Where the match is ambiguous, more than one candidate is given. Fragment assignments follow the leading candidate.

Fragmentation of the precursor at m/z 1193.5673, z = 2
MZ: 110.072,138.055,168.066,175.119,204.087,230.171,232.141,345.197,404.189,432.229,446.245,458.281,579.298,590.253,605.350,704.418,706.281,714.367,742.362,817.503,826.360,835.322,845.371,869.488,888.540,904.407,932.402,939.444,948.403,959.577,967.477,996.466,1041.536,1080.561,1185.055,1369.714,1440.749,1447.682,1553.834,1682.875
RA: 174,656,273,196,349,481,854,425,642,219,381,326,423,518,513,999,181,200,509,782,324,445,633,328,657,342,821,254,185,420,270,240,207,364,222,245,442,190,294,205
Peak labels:
m/z 175.119: y1
m/z 232.141: y2
m/z 404.189: y4
m/z 590.253: y6
m/z 1447.682: y14
m/z 345.197: b1
m/z 446.245: b2
m/z 826.360: b5
m/z 939.444: b6
m/z 996.466: b7
m/z 1185.055: precursor-NH3²⁺
m/z 230.171: tag ion
Top hit: [TMT6plex]-DTYCNLGWTLLATDADGDGR
Confidence in the match: very likely, 90%
Other candidates: none in contention
Modifications: a TMT 6/10/11-plex tag on the N-terminus
Chemical formula: C99[13C]4H157N26[15N]O36S
Calculated monoisotopic mass: 2385.1110 Da
Precursor mass error: +3.8 ppm
Matched intensity: 29%
From protein: Phosphatidylinositol-glycan-specific phospholipase D (Gpld1, O70362)
Precursor neutral mass: 2385.120 Da
Residues the ladder does not order: Y3-N5, W8-D14, A15-D16, G17-D18

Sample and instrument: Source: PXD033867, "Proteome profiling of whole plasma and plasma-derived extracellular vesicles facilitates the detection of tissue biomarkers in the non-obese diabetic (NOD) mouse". The sample originates from Mus musculus. Experimental condition: strain: NOD; fraction: HiRIEF fraction 02. Protease for the digest: trypsin. Tandem mass spectra were obtained on Q Exactive HF by means of HCD fragmentation.